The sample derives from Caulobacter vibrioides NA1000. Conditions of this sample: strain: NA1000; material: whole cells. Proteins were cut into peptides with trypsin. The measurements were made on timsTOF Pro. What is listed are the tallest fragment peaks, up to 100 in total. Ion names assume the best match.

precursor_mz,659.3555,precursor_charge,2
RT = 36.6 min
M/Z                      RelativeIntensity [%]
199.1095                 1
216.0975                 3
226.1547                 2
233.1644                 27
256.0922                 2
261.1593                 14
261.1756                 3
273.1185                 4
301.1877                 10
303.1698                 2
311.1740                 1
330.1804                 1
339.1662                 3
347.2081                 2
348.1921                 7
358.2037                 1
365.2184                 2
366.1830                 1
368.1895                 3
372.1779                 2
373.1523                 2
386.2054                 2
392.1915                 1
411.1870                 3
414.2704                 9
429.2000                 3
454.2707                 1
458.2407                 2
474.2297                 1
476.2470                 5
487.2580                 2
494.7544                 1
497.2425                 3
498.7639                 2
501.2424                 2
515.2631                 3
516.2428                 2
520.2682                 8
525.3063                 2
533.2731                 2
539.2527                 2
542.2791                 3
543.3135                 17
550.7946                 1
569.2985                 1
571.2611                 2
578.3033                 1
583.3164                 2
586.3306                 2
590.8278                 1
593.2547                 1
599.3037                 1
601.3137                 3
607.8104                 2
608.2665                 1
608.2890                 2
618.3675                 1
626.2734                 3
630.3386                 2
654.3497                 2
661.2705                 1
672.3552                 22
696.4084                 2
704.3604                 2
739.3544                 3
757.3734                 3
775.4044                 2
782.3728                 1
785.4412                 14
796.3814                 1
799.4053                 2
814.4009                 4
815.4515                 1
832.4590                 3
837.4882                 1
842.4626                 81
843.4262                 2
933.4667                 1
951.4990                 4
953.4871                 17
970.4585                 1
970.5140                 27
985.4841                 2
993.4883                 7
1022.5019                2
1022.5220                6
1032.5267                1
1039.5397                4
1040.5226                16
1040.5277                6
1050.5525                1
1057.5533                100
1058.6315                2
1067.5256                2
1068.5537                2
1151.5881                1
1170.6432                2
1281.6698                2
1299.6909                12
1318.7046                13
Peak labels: 301.1877 y_3 +GPK, 414.2704 y_4 +L, 543.3135 y_5 +E, 672.3552 y_6 +E, 785.4412 y_7 +L, 842.4626 y_8 +G, 970.5140 y_9 +Q, 1057.5533 y_10 +S, 1170.6432 y_11 +L, 261.1593 b_2 +FL, 348.1921 b_3 +S, 476.2470 b_4 +Q, 533.2731 b_5 +G, 775.4044 b_7 +LE, 226.1547 y_2-18, 525.3063 y_5-18, 654.3497 y_6-18, 953.4871 y_9-17, 1039.5397 y_10-18, 1040.5277 y_10-17, 520.2682 y_10-18^2+, 330.1804 b_3-18, 458.2407 b_4-18, 515.2631 b_5-18, 516.2428 b_5-17, 233.1644 a_2, 216.0975 int SQ, 273.1185 int SQG, 372.1779 int LEE, 386.2054 int LSQG, 429.2000 int GLEE
Ranked matches:
1. FLSQGLEELGPK - 0.99
Formula: C60H96N14O19
Monoisotopic mass: 1316.6976 Da
Mass error: -0.9 ppm
Bonds covered: 9 of 11
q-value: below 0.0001
Order not fixed by the main ion series: G10-K12